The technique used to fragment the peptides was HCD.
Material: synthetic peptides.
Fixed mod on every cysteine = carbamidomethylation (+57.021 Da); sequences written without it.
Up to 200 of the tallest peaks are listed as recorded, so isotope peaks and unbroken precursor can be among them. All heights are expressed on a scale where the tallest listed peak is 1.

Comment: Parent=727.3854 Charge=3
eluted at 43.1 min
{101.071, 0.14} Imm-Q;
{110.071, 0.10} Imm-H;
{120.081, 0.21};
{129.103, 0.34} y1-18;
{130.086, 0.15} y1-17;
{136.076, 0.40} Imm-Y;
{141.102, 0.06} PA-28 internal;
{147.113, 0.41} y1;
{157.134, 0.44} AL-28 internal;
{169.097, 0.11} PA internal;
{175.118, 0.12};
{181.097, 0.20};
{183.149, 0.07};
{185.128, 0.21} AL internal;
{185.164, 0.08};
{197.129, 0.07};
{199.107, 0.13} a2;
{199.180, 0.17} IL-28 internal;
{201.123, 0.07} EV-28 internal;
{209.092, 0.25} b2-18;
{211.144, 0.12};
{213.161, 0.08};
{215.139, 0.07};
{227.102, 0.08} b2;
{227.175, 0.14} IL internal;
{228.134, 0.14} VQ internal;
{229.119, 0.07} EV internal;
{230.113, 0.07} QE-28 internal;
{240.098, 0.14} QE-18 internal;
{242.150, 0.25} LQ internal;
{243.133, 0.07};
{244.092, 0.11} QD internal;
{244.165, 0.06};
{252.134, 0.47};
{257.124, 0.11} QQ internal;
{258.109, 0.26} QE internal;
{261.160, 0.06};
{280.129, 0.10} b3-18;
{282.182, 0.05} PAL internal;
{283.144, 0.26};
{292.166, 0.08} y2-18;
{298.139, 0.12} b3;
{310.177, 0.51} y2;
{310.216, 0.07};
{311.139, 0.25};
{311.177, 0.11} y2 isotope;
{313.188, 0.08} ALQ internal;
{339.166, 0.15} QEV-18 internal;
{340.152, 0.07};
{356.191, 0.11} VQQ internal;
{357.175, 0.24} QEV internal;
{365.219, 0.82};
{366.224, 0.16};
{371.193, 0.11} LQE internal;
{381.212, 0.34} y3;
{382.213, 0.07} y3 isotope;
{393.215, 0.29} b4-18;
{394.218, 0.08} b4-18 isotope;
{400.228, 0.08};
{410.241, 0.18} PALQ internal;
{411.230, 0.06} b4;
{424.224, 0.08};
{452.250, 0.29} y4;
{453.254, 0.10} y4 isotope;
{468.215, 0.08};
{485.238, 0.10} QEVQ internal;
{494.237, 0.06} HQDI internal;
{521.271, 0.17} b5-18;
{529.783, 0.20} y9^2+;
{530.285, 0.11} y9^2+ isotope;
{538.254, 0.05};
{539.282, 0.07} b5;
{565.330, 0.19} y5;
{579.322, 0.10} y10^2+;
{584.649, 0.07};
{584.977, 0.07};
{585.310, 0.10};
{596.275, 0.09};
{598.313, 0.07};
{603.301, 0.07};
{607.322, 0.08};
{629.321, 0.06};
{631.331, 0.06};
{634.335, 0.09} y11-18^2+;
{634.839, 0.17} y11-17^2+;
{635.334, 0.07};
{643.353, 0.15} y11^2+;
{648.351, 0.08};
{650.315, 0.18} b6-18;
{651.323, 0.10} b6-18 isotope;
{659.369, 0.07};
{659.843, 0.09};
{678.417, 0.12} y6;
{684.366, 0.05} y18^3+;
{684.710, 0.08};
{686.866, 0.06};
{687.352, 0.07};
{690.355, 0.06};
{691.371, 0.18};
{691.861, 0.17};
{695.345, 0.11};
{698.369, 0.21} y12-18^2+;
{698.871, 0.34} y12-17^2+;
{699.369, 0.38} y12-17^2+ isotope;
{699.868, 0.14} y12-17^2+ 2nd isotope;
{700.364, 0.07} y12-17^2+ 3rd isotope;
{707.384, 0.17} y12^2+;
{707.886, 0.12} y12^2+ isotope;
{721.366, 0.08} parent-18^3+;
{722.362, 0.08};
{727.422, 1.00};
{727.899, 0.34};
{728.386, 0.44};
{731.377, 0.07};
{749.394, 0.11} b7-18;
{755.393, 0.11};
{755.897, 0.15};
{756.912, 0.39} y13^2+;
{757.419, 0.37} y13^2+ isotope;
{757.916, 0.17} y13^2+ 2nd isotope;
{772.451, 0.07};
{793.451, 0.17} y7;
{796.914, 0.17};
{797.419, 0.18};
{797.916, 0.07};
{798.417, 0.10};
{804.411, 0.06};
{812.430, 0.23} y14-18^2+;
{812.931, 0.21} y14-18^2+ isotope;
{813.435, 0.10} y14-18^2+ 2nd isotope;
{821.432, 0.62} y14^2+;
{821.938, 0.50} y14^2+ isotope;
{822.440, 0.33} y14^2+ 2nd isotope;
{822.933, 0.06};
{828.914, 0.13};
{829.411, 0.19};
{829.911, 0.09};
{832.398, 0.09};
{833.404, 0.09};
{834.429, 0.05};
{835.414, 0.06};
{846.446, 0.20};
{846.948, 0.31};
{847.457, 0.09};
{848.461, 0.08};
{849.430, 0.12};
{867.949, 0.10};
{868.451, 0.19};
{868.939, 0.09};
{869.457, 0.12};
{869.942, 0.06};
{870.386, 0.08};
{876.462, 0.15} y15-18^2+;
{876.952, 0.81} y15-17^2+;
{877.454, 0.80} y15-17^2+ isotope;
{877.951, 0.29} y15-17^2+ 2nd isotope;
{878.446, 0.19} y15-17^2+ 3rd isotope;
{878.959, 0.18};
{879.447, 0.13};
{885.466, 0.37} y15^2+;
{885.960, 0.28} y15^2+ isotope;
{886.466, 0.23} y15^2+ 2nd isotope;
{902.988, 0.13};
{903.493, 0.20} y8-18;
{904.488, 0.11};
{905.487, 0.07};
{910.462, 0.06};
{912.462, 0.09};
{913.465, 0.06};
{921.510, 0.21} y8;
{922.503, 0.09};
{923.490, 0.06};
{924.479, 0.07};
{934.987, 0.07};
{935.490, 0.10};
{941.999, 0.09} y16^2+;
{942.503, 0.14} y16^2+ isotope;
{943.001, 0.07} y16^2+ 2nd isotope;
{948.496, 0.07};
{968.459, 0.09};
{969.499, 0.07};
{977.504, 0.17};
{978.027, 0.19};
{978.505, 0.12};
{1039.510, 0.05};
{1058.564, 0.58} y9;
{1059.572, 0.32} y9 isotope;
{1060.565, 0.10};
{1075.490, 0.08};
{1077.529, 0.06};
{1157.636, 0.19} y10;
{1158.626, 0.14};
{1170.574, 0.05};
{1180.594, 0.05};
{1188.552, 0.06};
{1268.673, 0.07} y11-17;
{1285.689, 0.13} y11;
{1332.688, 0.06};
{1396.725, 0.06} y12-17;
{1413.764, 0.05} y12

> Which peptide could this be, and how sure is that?
EPALQEVQQVHQDILAAYK
Confidence: 99%